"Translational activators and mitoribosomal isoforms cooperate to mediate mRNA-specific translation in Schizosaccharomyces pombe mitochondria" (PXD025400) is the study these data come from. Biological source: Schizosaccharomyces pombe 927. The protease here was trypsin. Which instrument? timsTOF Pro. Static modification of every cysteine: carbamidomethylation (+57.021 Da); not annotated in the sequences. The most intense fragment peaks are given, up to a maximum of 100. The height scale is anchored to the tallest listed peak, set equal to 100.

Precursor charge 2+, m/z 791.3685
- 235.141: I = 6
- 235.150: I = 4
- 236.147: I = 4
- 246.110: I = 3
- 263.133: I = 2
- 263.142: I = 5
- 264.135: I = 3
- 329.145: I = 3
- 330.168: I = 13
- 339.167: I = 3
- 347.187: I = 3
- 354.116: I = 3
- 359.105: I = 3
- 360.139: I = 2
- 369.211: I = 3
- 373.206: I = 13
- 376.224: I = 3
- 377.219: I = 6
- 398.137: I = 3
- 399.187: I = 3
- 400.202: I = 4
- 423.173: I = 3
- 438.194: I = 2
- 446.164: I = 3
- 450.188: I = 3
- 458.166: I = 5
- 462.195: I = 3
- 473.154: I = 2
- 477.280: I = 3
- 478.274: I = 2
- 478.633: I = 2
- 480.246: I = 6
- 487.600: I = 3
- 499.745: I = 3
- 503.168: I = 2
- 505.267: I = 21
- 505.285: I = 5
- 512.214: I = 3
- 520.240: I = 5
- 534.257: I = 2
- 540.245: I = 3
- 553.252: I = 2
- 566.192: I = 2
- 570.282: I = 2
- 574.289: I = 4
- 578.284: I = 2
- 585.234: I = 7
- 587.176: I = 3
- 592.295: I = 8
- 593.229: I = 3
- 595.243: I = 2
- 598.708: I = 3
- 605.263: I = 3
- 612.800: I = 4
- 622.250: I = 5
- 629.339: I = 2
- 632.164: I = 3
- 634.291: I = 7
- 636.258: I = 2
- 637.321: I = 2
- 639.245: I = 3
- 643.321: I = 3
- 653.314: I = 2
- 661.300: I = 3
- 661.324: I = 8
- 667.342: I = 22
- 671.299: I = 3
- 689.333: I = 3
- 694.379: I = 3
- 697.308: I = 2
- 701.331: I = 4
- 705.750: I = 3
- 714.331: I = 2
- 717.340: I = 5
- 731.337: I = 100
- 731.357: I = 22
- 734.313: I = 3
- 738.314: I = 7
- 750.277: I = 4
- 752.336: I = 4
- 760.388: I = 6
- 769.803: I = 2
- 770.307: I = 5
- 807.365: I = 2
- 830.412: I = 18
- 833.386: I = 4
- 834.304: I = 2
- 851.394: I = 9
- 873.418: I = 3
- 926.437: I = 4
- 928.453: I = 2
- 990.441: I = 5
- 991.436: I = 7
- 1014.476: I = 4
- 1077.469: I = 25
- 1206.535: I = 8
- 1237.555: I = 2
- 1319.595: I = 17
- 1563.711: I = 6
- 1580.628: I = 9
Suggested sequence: YVLESCVPNM[Oxidation]PEK
Confidence in the match: 99%
Modifications: oxidation on M10; Chemical formula: C68H108N16O23S2; Share of listed intensity explained: 54%; Backbone bonds with an ion: 9 of 12; Taxon: Schizosaccharomyces pombe; Measured neutral mass: 1580.722 Da; Order not fixed by the main ion series: Y1-V2, P11-K13
Ions assigned: a_2 = 235.141 | b_2 = 263.142 | internal-LES = 330.168 | y_3 = 373.206 | b_3 = 376.224 | b_4 = 505.267 | y_4 = 520.240 | b_5-H2O = 574.289 | internal-PNM[Oxidation]PE = 585.234 | b_5 = 592.295 | y_10-NH3^2+ = 595.243 | y_5 = 634.291 | y_6-CH4SO = 667.342 | y_12-NH3^2+ = 701.331 | y_6 = 731.337 | b_6-H2O = 734.313 | b_6 = 752.336 | y_7 = 830.412 | b_7-H2O = 833.386 | b_7 = 851.394 | y_8-CH4SO = 926.437 | y_8 = 990.441 | y_9 = 1077.469 | y_10 = 1206.535 | y_11 = 1319.595